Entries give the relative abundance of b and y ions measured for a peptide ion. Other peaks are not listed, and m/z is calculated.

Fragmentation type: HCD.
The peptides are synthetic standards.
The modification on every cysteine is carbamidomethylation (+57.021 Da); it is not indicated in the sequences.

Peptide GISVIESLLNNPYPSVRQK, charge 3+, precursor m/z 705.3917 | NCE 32
147.113;103 y1 / 171.113;430 b2 / 258.145;410 b3 /
275.171;26 y2 / 357.213;184 b4 / 357.716;73 y6^2+ /
431.272;161 y3 / 470.297;40 b5 / 487.775;97 y8^2+ /
544.796;113 y9^2+ / 601.817;149 y10^2+ / 617.373;104 y5 /
658.359;209 y11^2+ / 714.426;999 y6 / 714.902;111 y12^2+ /
758.418;412 y13^2+ / 822.939;596 y14^2+ / 877.489;121 y7 /
879.481;591 y15^2+ / 929.015;106 y16^2+ / 972.531;327 y17^2+ /
974.542;861 y8 / 1088.585;238 y9 / 1202.628;305 y10 /
1315.712;127 y11 / 1515.828;38 y13

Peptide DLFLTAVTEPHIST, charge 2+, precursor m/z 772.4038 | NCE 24
120.066;25 y1 / 207.098;23 y2 / 229.118;227 b2 /
376.187;666 b3 / 457.241;72 y4 / 489.271;352 b4 /
528.272;32 y10^2+ / 554.293;669 y5 / 584.814;32 y11^2+ /
590.318;268 b5 / 658.348;138 y12^2+ / 661.356;273 b6 /
669.359;16 b12^2+ / 683.336;288 y6 / 712.875;47 b13^2+ /
760.424;314 b7 / 784.384;808 y7 / 861.472;160 b8 /
883.452;646 y8 / 954.489;617 y9 / 990.514;51 b9 /
1055.537;999 y10 / 1168.621;316 y11 / 1315.689;84 y12 /
1337.710;22 b12

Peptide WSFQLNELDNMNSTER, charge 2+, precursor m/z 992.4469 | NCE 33
175.119;229 y1 / 274.119;370 b2 / 304.162;72 y2 /
405.209;124 y3 / 421.187;122 b3 / 492.241;253 y4 /
549.246;220 b4 / 606.284;352 y5 / 662.330;130 b5 /
737.325;244 y6 / 851.368;814 y7 / 905.415;45 b7 /
966.395;810 y8 / 1018.499;17 b8 / 1079.479;753 y9 /
1208.521;452 y10 / 1322.564;999 y11 / 1435.648;472 y12 /
1563.707;114 y13 / 1710.775;22 y14

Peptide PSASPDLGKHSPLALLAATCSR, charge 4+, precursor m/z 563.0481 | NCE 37
175.119;245 y1 / 185.092;288 b2 / 256.129;140 b3 /
262.118;94 y4^2+ / 262.151;65 y2 / 343.161;242 b4 /
422.182;202 y3 / 453.574;80 b14^3+ / 523.229;388 y4 /
555.241;209 b6 / 594.266;717 y5 / 630.342;93 y12^2+ /
665.304;999 y6 / 679.857;270 b14^2+ / 736.399;234 b15^2+ /
778.388;321 y7 / 962.509;83 y9

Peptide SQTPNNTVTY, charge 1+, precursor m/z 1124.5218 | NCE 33
182.081;27 y1 / 216.098;999 b2 / 283.129;204 y2 /
317.146;542 b3 / 528.241;603 b5 / 642.284;129 b6 /
711.331;93 y6 / 743.332;171 b7 / 808.384;699 y7 /
842.400;68 b8 / 909.431;191 y8

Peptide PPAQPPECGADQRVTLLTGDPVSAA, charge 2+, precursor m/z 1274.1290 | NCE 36
161.092;16 y2 / 195.113;201 b2 / 248.124;36 y3 /
266.150;539 b3 / 347.193;15 y4 / 394.208;999 b4 /
444.245;130 y5 / 491.261;84 b5 / 702.820;22 b13^2+ /
717.341;47 y8 / 717.357;47 b7 / 802.878;13 b15^2+ /
859.420;28 b16^2+ / 915.954;23 y18^2+ / 915.962;23 b17^2+ /
934.409;12 b9 / 994.997;14 b19^2+ / 1005.446;17 b10 /
1052.510;233 b20^2+ / 1077.528;96 y21^2+ / 1120.473;103 b11 /
1299.727;14 y13 / 1427.785;171 y14 / 1670.871;18 y17 /
1830.901;21 y18 / 1830.917;21 b17

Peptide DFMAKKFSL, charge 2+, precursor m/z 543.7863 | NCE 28
132.102;153 y1 / 219.134;324 y2 / 263.103;999 b2 /
366.202;48 y3 / 394.143;300 b3 / 412.739;941 y7^2+ /
434.723;48 b7^2+ / 465.180;112 b4 / 478.239;165 b8^2+ /
486.273;842 y8^2+ / 494.297;321 y4 / 622.392;438 y5 /
693.429;969 y6 / 721.370;96 b6 / 824.470;895 y7 /
868.439;254 b7 / 955.471;67 b8

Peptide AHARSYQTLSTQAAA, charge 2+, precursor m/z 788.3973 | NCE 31
209.103;274 b2 / 360.188;177 y4 / 458.225;428 b8^2+ /
514.767;545 b9^2+ / 558.283;727 b10^2+ / 672.836;965 b12^2+ /
686.337;339 b6 / 708.355;999 b13^2+ / 743.873;286 b14^2+ /
814.395;389 b7 / 915.443;286 b8 / 1028.527;938 b9 /
1115.559;463 b10 / 1216.607;304 b11

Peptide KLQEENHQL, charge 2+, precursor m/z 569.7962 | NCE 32
132.102;52 y1 / 242.186;204 b2 / 260.160;216 y2 /
370.245;93 b3 / 397.219;187 y3 / 440.220;580 b7^2+ /
499.287;40 b4 / 504.249;770 b8^2+ / 511.262;105 y4 /
628.330;86 b5 / 640.305;115 y5 / 742.373;264 b6 /
769.348;245 y6 / 879.432;999 b7 / 897.406;347 y7 /
1010.490;378 y8

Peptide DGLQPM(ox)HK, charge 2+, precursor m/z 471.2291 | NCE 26
147.113;69 y1 / 173.056;73 b2 / 284.172;98 y2 /
286.140;334 b3 / 328.663;18 y5^2+ / 385.205;48 y6^2+ /
413.716;217 y7^2+ / 431.207;30 y3 / 511.251;21 b5 /
528.260;999 y4 / 656.318;170 y5 / 769.403;17 y6 /
795.345;26 b7

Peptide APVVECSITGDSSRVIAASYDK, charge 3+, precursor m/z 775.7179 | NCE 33
147.113;276 y1 / 169.097;999 b2 / 262.140;416 y2 /
268.166;844 b3 / 367.234;285 b4 / 496.277;133 b5 /
512.235;259 y4 / 583.272;165 y5 / 598.817;136 y11^2+ /
654.309;216 y6 / 656.307;78 b6 / 684.841;80 y13^2+ /
735.365;250 y14^2+ / 767.393;80 y7 / 791.907;135 y15^2+ /
835.423;269 y16^2+ / 836.422;224 b16^2+ / 915.439;324 y17^2+ /
979.960;366 y18^2+ / 1029.494;345 y19^2+ / 1079.028;107 y20^2+ /
1109.595;32 y10 / 1196.627;61 y11 / 1368.675;93 y13 /
1469.723;125 y14 / 1669.839;33 y16

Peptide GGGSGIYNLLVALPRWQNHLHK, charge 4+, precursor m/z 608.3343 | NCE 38
115.050;213 b2 / 147.113;237 y1 / 172.072;135 b3 /
259.104;114 b4 / 284.172;684 y2 / 316.125;112 b5 /
397.256;113 y3 / 429.209;120 b6 / 500.285;46 y12^3+ /
534.315;61 y4 / 664.870;252 y10^2+ / 700.389;859 y11^2+ /
706.315;78 b8 / 749.923;999 y12^2+ / 806.465;581 y13^2+ /
819.400;138 b9 / 863.007;226 y14^2+ / 920.029;135 y15^2+ /
932.484;168 b10 / 962.495;57 y7 / 1001.560;155 y16^2+ /
1102.589;178 b12 / 1215.649;567 y9 / 1215.673;567 b13 /
1328.733;225 y10

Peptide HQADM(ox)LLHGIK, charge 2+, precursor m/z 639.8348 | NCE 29
147.113;214 y1 / 260.197;68 y2 / 266.125;999 b2 /
317.218;491 y3 / 337.162;106 b3 / 452.189;158 b4 /
454.277;344 y4 / 481.729;146 b8^2+ / 510.240;798 b9^2+ /
566.782;379 b10^2+ / 567.361;78 y5 / 571.305;384 y10^2+ /
599.224;42 b5 / 680.445;38 y6 / 712.308;80 b6 /
825.392;163 b7 / 827.481;142 y7 / 942.508;121 y8 /
962.451;149 b8 / 1013.545;932 y9 / 1141.603;274 y10